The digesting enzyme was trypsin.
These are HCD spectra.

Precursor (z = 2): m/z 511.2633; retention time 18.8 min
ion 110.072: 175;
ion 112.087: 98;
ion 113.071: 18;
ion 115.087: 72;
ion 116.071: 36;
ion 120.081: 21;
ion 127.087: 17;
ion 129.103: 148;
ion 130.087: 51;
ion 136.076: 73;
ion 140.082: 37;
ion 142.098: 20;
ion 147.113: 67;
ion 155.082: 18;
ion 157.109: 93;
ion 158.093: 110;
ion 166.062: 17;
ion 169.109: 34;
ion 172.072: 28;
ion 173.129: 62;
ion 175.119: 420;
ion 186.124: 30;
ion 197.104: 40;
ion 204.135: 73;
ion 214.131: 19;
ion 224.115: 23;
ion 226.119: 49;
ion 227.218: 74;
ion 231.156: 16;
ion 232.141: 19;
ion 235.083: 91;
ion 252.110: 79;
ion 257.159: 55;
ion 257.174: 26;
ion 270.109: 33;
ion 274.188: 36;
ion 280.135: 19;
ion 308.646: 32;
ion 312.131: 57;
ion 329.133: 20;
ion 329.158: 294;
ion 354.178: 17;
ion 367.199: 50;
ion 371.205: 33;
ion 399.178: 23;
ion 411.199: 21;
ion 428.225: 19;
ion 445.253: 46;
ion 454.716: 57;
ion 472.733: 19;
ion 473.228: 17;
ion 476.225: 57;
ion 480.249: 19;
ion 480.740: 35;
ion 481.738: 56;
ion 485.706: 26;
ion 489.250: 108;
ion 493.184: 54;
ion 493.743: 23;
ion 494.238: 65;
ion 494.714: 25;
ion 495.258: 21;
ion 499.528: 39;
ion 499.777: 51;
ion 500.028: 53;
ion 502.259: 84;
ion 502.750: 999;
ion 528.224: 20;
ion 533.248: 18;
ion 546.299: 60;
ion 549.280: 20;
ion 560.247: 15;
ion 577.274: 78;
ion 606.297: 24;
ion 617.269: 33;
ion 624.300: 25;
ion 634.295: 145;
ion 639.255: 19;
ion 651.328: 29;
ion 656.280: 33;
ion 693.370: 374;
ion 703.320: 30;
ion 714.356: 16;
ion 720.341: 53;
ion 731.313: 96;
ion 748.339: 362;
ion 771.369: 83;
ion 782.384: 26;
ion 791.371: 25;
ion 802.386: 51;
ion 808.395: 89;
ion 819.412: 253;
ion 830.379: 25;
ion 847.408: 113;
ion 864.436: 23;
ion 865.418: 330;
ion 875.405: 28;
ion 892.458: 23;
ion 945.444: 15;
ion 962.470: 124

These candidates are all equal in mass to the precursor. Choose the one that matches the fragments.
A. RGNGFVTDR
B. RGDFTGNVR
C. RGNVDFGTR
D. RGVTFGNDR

Final answer: B, RGDFTGNVR.

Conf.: 99%
Explained peaks:
112.087 imm. R-NH3
120.081 imm. F
157.109 y1-H2O
158.093 y1-NH3
172.072 int GN
175.119 y1
197.104 b2-NH3
214.131 b2
257.159 y2-NH3
274.188 y2
280.135 b5-H2O^2+
308.646 b6-H2O^2+
312.131 b3-NH3
329.158 b3
371.205 y3-NH3
428.225 y4-NH3
445.253 y4
476.225 b4
502.259 precursor-H2O^2+
502.750 precursor-NH3^2+
546.299 y5
549.280 a5
560.247 b5-NH3
577.274 b5
606.297 a6
617.269 b6-NH3
634.295 b6
693.370 y6
720.341 a7
731.313 b7-NH3
748.339 b7
791.371 y7-NH3
808.395 y7
819.412 a8
830.379 b8-NH3
847.408 b8
865.418 y8
Probably co-isolated: NHFEQYGK, charge 2, m/z 511.74; its peaks: y1 147.113, y2 204.135, b2 252.110, y3 367.199, b3 399.178, y4 495.258, b4 528.224, y5 624.300, b5 656.280, y6 771.369